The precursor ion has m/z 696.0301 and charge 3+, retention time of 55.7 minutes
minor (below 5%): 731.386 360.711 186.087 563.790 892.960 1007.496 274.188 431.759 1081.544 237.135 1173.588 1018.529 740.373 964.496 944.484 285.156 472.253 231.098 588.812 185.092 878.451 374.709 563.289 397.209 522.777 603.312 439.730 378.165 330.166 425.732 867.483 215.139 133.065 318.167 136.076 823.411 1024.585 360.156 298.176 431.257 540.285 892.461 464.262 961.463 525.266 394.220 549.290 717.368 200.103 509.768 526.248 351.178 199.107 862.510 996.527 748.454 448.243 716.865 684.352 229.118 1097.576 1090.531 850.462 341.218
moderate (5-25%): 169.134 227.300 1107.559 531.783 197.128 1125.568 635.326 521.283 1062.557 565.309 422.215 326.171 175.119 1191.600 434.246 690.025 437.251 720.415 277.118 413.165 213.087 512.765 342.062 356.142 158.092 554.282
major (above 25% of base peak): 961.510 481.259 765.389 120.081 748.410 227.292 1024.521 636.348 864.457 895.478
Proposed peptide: NAVHVNLFETPVEAQYVR
Confidence: 99%
Modified residues: none
Elemental formula: C94H144N26O28
Theoretical neutral mass: 2085.0643 Da
Precursor error: +2.0 ppm
Cleavages seen: 16 of 17
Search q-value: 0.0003
Protein: Lactadherin (MFGE8, Q08431)
Position in protein: 189-206
Protein's organism: Homo sapiens
Marked peaks: 175.119: y1, 274.188: y2, 437.251: y3, 565.309: y4, 636.348: y5, 765.389: y6, 864.457: y7, 961.510: y8, 481.259: y8++, 1062.557: y9, 531.783: y9++, 1191.600: y10, 186.087: b2, 285.156: b3, 422.215: b4, 521.283: b5, 635.326: b6, 318.167: b6++, 748.410: b7, 374.709: b7++, 895.478: b8, 448.243: b8++, 1024.521: b9, 512.765: b9++, 1125.568: b10, 563.289: b10++, 944.484: y8-NH3, 472.253: y8-H2O++, 522.777: y9-H2O++, 1173.588: y10-H2O, 892.461: y15-H2O++, 892.960: y15-NH3++, 731.386: b7-NH3, 878.451: b8-NH3, 439.730: b8-NH3++, 1007.496: b9-NH3, 1107.559: b10-H2O, 554.282: b10-H2O++, 716.865: b13-H2O++, 158.092: a2, 394.220: a4, 720.415: a7, 867.483: a8, 996.527: a9, 1097.576: a10, 690.025: prec-H2O+++, 169.134: int PV-CO, 197.128: int PV, 199.107: int TP, 200.103: int AQ, 213.087: int ET-H2O, 229.118: int VE, 231.098: int ET, 237.135: int VH, 277.118: int FE, 298.176: int TPV, 326.171: int PVE, 351.178: int HVN, 360.156: int FET-H2O, 378.165: int FET, 397.209: int PVEA, 464.262: int HVNL, 525.266: int PVEAQ, 120.081: imm(F), 136.076: imm(Y), 717.368: b13-H2O++ isotope

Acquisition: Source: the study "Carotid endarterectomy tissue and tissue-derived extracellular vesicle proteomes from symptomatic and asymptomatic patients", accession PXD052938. Material from Homo sapiens was analysed. Digested with trypsin. The fragmentation method was HCD, and the measurements were made on Orbitrap Exploris 480.